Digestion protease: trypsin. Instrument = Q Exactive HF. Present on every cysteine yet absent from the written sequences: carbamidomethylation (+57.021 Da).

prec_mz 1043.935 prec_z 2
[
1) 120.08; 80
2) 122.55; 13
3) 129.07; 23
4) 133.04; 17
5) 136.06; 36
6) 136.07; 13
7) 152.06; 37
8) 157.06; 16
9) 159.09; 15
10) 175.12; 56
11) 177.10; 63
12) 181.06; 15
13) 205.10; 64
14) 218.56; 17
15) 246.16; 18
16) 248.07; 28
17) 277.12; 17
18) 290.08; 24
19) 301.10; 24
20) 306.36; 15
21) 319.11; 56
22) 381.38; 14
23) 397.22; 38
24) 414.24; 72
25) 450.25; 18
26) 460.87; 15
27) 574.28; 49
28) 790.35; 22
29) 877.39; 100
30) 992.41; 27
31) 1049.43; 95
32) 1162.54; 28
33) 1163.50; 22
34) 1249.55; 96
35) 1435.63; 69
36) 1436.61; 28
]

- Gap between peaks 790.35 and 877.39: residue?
  A gap of 87.04 fits serine (S), residue mass 87.03.

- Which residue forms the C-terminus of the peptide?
  That is arginine (R).

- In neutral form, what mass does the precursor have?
  The calculation (m/z − 1.00728) × 2 returns 2085.855 Da.

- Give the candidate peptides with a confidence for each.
  GFECSAWSLGDSSECPAAR, probability 0.99

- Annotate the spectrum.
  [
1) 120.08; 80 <F immonium>
2) 122.55; 13 <none>
3) 129.07; 23 <none>
4) 133.04; 17 <C(cam) immonium>
5) 136.06; 36 <none>
6) 136.07; 13 <none>
7) 152.06; 37 <none>
8) 157.06; 16 <none>
9) 159.09; 15 <W immonium>
10) 175.12; 56 <y1>
11) 177.10; 63 <a2>
12) 181.06; 15 <none>
13) 205.10; 64 <b2>
14) 218.56; 17 <none>
15) 246.16; 18 <y2>
16) 248.07; 28 <int. CS>
17) 277.12; 17 <int. FE>
18) 290.08; 24 <int. EC>
19) 301.10; 24 <int. CSA-H2O>
20) 306.36; 15 <none>
21) 319.11; 56 <int. CSA>
22) 381.38; 14 <none>
23) 397.22; 38 <y4-NH3>
24) 414.24; 72 <y4>
25) 450.25; 18 <none>
26) 460.87; 15 <none>
27) 574.28; 49 <y5>
28) 790.35; 22 <y7>
29) 877.39; 100 <y8>
30) 992.41; 27 <y9>
31) 1049.43; 95 <y10>
32) 1162.54; 28 <none>
33) 1163.50; 22 <none>
34) 1249.55; 96 <y12>
35) 1435.63; 69 <y13>
36) 1436.61; 28 <none>
]

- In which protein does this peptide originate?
  Uncharacterized protein (PROFUN_04904, A0A2P6NF72, Planoprotostelium fungivorum), residues 451 to 469.

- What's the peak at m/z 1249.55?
  Peak at m/z 1249.55, assigned y12: the last 12 residues (SLGDSSECPAAR), charge 1+.